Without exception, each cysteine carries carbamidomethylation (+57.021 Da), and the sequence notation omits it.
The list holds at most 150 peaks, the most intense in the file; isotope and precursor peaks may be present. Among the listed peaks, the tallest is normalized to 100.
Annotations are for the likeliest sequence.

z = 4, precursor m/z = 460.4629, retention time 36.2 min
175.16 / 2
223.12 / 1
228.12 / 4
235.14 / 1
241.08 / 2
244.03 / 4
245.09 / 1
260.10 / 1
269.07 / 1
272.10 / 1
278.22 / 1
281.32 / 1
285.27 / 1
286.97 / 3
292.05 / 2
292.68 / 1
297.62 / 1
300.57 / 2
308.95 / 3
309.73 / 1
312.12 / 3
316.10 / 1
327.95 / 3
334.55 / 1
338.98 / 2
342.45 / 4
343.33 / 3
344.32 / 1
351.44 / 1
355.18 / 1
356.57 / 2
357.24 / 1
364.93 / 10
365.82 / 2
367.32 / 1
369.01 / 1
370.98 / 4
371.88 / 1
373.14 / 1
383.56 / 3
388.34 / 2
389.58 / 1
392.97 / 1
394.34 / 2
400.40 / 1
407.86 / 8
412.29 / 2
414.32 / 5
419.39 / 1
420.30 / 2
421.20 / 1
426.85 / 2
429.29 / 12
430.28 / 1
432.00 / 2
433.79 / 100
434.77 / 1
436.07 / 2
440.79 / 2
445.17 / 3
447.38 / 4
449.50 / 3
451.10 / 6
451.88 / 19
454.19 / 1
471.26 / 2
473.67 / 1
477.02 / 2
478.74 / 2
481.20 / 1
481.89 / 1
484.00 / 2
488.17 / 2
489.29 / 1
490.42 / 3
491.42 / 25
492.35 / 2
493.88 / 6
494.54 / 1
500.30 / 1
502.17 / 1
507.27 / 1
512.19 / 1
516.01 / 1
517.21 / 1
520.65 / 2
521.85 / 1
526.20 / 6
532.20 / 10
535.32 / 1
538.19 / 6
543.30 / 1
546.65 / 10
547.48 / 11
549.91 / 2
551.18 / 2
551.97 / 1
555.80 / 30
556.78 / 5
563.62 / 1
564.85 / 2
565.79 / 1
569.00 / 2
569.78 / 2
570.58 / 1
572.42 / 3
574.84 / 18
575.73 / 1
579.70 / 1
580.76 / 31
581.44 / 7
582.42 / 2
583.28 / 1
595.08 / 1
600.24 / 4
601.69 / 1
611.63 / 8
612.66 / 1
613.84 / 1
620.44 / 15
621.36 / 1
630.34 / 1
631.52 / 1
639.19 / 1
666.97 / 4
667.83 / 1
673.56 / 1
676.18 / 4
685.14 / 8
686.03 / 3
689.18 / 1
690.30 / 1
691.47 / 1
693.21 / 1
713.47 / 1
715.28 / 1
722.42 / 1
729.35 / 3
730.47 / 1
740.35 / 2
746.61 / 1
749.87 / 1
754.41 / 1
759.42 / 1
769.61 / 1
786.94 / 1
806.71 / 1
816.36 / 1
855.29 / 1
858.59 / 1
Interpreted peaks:
| m/z | ion |
|---|---|
| 312.12 | y2+ +HR |
| 491.42 | y8++ |
| 620.44 | y10++ +EE |
| 580.76 | y14+++ |
| 228.12 | b2+ +VK |
| 600.24 | b5+ +DQE |
| 729.35 | b6+ +E |
| 546.65 | y9-H2O++ |
| 555.80 | y9++ or b14+++ |
| 730.47 | b6+ iso1 |
Proposed peptide: VKDQEEEGPHFCAHR 99%
Molecular formula: C77H115N25O26S | Explained intensity: 23% | Cleavages seen: 6 of 14 | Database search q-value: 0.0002 | From protein: Galectin-3-binding protein (CANT1, A0A8C0RWJ2) | Residues: 538-552 | Species: Canis lupus | Precursor neutral mass: 1837.822 Da | Residues whose order the peaks leave open: D3-E5, G8-A13, H14-R15

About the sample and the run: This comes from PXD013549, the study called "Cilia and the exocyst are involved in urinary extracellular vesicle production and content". Organism of origin: Canis lupus familiaris. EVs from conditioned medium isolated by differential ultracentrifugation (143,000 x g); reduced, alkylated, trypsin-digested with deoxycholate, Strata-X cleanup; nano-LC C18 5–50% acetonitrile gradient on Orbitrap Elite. Conditions of this sample: strain: MDCK; material: extracellular vesicles from conditioned medium; medium: MEM with 5% exosome-depleted FBS; extract: ultracentrifugation pellet, tryptic digest. The peptides come from proteins digested with trypsin. Acquired on LTQ Orbitrap Elite. Fragment m/z values are accurate only to about 0.5.